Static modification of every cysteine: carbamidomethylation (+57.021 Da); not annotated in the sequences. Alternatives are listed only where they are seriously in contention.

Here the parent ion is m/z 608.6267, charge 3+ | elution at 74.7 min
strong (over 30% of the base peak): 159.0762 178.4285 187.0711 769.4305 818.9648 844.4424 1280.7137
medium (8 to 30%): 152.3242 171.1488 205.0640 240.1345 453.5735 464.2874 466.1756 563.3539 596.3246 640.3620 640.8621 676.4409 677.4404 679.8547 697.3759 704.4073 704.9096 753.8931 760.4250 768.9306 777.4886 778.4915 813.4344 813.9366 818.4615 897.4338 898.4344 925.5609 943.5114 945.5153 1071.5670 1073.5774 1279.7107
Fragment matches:
* 596.3246 = y5
* 697.3759 = y6
* 844.4424 = y7
* 943.5114 = y8
* 1071.5670 = y9
* 679.8547 = y11^2
* 205.0640 = b2
* 466.1756 = b4
Peptide call: M(+15.99)GNFPW(+3.99)QVFTNIHGR (confidence 90%)
Elemental formula: C82H118N24O22S
Calculated monoisotopic mass: 1822.8573 Da
Share of listed intensity explained: 16%
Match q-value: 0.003
Species: Homo sapiens
Neutral mass: 1822.858 Da
Residues the ladder does not order: M1-G2, N3-F4, P5-W6, N11-R15

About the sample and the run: The sample was taken from Homo sapiens. Experimental condition: material: synovial fluid, immunoprecipitated; clinical group: rheumatoid arthritis. enzyme=trypsin. The instrument in this experiment was Orbitrap Fusion Lumos; ions were fragmented by HCD.